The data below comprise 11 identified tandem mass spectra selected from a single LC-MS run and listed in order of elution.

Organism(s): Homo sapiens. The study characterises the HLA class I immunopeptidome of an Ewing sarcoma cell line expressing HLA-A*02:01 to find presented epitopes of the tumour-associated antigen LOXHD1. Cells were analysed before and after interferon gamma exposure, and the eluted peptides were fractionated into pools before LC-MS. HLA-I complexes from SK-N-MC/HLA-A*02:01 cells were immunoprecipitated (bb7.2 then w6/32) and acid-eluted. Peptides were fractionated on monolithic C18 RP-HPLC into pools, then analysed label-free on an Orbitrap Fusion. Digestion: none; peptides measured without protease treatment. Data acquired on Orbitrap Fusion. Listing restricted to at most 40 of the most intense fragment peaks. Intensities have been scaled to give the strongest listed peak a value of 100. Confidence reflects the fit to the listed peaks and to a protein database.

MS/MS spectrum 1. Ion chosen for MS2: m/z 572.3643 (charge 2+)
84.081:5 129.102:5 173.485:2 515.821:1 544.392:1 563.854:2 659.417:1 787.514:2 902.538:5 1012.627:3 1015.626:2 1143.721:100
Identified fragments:
1143.721,parent
902.538,y7
84.081,imm. K-NH3
1012.627,b8
1015.626,y8
787.514,y6
563.854,parent-NH3++
544.392,y4
659.417,y5
First choice: KLDKDRKKI 0.90
Calculated mass: 1142.7135 Da
Precursor mass error: +0.4 ppm
Observed mass: 1142.714 Da

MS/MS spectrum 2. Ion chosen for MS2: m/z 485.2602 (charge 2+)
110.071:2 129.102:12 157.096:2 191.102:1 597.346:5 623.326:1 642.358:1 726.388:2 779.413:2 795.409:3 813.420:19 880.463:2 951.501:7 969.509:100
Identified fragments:
969.509,parent
813.420,y7
129.102,a2
597.346,y5
795.409,y7-H2O
726.388,y6
157.096,b2
110.071,imm. H
880.463,b8
779.413,b7
642.358,b6
191.102,y2
First choice: GVSEIRHTA 0.99
Calculated mass: 968.5039 Da
Precursor mass error: +2.0 ppm
Observed mass: 968.506 Da

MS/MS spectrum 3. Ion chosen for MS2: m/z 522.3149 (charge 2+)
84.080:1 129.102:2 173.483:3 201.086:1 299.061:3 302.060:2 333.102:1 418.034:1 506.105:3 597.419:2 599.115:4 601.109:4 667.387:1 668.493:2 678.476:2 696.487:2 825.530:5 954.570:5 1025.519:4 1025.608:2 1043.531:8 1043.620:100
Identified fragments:
1043.620,parent
954.570,b8
825.530,b7
678.476,b6-H2O
668.493,a6
597.419,b5
696.487,b6
201.086,y2-H2O
84.080,imm. K-NH3
First choice: RLKAKVEEA 0.90
Calculated mass: 1042.6135 Da
Precursor mass error: +1.7 ppm
Observed mass: 1042.615 Da

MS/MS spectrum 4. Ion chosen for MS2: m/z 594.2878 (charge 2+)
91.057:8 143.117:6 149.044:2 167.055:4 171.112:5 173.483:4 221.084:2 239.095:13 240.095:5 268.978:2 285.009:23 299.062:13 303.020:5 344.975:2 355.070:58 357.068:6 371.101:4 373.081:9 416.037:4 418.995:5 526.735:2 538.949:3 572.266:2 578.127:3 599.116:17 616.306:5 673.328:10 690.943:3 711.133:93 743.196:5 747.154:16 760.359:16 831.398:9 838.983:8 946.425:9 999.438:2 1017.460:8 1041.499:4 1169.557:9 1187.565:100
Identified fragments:
1187.565,parent
760.359,y7
673.328,y6
946.425,y9
831.398,y8
1017.460,y10
143.117,a2
171.112,b2
616.306,y5
1041.499,b11
572.266,b7
First choice: GLADASGPRDTQ 0.99
Calculated mass: 1186.5578 Da
Precursor mass error: +2.7 ppm
Observed mass: 1186.561 Da

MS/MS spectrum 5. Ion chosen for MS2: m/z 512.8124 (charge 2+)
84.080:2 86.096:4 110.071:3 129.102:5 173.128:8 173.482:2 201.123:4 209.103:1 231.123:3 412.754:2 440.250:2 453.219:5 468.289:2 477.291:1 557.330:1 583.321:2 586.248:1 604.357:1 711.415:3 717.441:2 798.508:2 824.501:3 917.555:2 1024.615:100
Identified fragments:
1024.615,parent
173.128,a2
86.096,imm. L/I
201.123,b2
824.501,y7
110.071,imm. H
711.415,y6
917.555,b8-H2O
468.289,y4
583.321,y5
84.080,imm. K-NH3
798.508,b7
412.754,y7++
209.103,y2-H2O
557.330,b5
First choice: SLLKDLKHA 0.99
Calculated mass: 1023.6077 Da
Precursor mass error: +2.5 ppm
Observed mass: 1023.610 Da

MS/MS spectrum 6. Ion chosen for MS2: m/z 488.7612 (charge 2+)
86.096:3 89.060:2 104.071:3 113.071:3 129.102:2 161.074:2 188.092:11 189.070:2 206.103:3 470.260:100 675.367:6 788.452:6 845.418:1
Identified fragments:
675.367,y7
788.452,y8
86.096,imm. L/I
161.074,a2
189.070,b2
845.418,b9
First choice: GMLGAESAKL 0.90
Calculated mass: 975.5059 Da
Precursor mass error: +2.0 ppm
Observed mass: 975.508 Da

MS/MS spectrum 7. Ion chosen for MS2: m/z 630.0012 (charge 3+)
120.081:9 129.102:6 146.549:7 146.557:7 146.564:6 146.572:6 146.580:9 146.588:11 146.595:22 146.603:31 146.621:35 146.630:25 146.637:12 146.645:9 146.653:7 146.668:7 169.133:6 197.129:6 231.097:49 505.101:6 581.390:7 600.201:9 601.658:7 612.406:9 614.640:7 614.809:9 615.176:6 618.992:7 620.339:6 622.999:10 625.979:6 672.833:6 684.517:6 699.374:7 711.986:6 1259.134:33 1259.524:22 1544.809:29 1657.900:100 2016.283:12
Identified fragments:
1657.900,b15
231.097,y2
1544.809,b14
120.081,imm. F
699.374,b13++
197.129,b2
169.133,a2
First choice: PVLQVPTHVEEPAFLPD 0.90
Calculated mass: 1886.9778 Da
Precursor mass error: +2.1 ppm
Observed mass: 1886.982 Da

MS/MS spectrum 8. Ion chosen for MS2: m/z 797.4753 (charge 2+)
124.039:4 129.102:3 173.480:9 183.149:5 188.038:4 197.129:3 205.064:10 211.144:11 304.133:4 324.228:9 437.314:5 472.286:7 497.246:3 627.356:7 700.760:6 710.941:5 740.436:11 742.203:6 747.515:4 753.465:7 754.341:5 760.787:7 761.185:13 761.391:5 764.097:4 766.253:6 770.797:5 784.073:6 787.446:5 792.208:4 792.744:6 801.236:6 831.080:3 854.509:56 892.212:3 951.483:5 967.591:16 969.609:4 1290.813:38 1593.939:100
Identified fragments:
1593.939,parent
854.509,y8
1290.813,y12
967.591,y9
740.436,b7
205.064,b2
324.228,internal PLI
472.286,y4
627.356,b6
437.314,internal PLII
304.133,b3
First choice: GM[Oxidation]VPLIIPVSVPVRT 0.90
Calculated mass: 1592.9324 Da
Precursor mass error: +2.3 ppm
Observed mass: 1592.936 Da

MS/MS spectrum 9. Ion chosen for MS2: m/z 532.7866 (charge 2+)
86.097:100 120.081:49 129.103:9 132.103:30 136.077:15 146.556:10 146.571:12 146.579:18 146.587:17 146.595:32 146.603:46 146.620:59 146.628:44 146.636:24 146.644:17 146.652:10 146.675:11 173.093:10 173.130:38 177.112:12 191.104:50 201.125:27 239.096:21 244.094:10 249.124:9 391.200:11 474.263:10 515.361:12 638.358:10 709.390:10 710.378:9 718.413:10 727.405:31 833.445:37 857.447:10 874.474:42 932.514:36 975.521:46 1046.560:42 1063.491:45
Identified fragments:
86.097,imm. L/I
191.104,y2
120.081,imm. F
975.521,b9
874.474,b8
173.130,a2
727.405,b7
201.125,b2
391.200,y4-H2O
638.358,b6-H2O
857.447,b8-NH3
173.093,y2-H2O
244.094,internal NE
709.390,b7-H2O
710.378,b7-NH3
249.124,internal FT
First choice: SLVNELAFTA 0.90
Calculated mass: 1063.5550 Da
Precursor mass error: +3.4 ppm
Observed mass: 1063.559 Da

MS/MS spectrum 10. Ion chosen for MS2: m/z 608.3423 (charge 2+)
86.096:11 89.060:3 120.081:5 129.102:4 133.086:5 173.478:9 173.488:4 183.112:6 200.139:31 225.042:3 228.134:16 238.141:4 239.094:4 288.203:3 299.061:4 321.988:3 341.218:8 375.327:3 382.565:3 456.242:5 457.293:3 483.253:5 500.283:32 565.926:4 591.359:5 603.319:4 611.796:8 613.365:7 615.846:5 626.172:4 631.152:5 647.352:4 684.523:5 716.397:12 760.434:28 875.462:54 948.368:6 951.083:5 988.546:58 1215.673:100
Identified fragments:
1215.673,parent
988.546,y8
875.462,y7
500.283,y4
200.139,a2
760.434,y6
228.134,b2
716.397,b6
86.096,imm. L/I
341.218,b3
613.365,y5
120.081,imm. F
483.253,y4-NH3
456.242,b4
603.319,b5
288.203,y2
First choice: NLLDFLPDRL 0.99
Calculated mass: 1214.6659 Da
Precursor mass error: +3.4 ppm
Observed mass: 1214.670 Da

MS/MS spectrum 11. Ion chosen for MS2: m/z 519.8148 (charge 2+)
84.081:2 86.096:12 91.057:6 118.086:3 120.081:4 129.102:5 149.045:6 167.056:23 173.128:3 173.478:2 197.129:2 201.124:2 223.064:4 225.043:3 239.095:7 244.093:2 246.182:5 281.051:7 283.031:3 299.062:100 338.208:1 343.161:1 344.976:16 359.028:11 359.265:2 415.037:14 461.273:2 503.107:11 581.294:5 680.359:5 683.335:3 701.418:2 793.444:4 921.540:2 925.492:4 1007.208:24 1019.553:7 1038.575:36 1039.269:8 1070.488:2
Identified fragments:
86.096,imm. L/I
680.359,b6
246.182,y2
581.294,b5
793.444,b7
118.086,y1
701.418,y6
461.273,b8++
197.129,a2
84.081,imm. K-NH3
359.265,y3
921.540,b8
338.208,b3
First choice: [Gln->pyro-Glu]-QLLNEVLKV 0.90
Calculated mass: 1037.6121 Da
Precursor mass error: +2.8 ppm
Observed mass: 1037.615 Da